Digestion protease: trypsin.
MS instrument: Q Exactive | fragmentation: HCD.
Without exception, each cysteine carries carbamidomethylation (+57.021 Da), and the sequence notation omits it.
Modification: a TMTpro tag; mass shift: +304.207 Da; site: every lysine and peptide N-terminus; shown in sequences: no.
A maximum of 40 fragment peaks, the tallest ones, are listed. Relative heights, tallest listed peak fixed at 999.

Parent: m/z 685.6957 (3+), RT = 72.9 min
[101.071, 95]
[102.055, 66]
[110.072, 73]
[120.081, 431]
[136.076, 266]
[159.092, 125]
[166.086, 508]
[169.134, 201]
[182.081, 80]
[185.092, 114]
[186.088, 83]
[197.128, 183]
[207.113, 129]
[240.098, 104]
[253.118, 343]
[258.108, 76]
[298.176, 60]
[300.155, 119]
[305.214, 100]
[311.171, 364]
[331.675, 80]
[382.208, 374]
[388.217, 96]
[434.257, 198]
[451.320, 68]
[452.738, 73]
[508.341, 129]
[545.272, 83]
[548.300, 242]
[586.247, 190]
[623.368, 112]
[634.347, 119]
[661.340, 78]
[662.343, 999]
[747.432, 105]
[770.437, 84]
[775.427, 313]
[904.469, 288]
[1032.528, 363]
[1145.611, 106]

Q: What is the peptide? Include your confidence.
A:
1. ENNIEQIYPVNAISF, 99%

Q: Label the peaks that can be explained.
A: 662.343 b3; 166.086 y1; 120.081 imm F; 382.208 internal PVNA; 311.171 internal PVN; 1032.528 b6; 253.118 y2; 775.427 b4; 904.469 b5; 136.076 imm Y; 548.300 b2; 169.134 internal PV-CO; 434.257 b1; 197.128 internal PV; 634.347 a3; 1145.611 b7; 747.432 a4; 240.098 internal EQ-H2O; 305.214 intact tag; 101.071 imm Q; 186.088 internal NA; 258.108 internal EQ; 102.055 imm E